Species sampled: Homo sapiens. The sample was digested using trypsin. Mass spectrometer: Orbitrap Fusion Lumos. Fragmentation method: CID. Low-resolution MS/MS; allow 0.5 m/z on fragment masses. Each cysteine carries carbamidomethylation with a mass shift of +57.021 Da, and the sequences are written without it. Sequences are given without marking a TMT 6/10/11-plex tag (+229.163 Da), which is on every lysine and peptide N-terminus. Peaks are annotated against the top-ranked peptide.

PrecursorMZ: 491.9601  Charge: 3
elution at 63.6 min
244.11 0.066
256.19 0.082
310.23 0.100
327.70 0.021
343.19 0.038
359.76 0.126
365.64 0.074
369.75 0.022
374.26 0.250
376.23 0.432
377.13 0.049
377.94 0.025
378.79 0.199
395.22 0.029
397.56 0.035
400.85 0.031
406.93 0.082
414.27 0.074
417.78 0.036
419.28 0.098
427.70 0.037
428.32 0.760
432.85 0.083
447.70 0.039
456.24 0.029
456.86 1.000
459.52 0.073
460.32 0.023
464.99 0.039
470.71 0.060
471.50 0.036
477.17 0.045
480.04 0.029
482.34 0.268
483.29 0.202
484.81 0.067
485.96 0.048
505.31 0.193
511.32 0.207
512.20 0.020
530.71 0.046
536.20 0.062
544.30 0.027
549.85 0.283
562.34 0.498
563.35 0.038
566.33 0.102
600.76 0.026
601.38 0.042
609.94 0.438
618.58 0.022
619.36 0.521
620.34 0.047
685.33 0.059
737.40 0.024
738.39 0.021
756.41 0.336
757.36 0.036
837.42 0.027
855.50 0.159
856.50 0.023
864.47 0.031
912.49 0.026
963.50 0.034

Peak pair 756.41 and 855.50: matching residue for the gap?
Observed 99.09, residue mass 99.07, matched to valine (V).

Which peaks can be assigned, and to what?
376.23 y1 +K, 505.31 y2 +E, 562.34 y3 +G, 619.36 y4 +G, 310.23 y4(2+), 359.76 y5(2+) +V, 395.22 y6(2+) +A, 685.33 b4, 756.41 b5 +A, 378.79 b5(2+), 855.50 b6 +V, 428.32 b6(2+), 912.49 b7 +G, 456.86 b7(2+), 549.85 b9(2+) +GE, 544.30 y3-H2O, 601.38 y4-H2O, 419.28 b6-H2O(2+), 377.13 y1 isotope, 563.35 y3 isotope, 620.34 y4 isotope, 757.36 b5 isotope, 856.50 b6 isotope

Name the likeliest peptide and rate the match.
VNIEAVGGEK
Confidence in the match: high, 99%

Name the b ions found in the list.
b4, b5, b6, b7 and b9.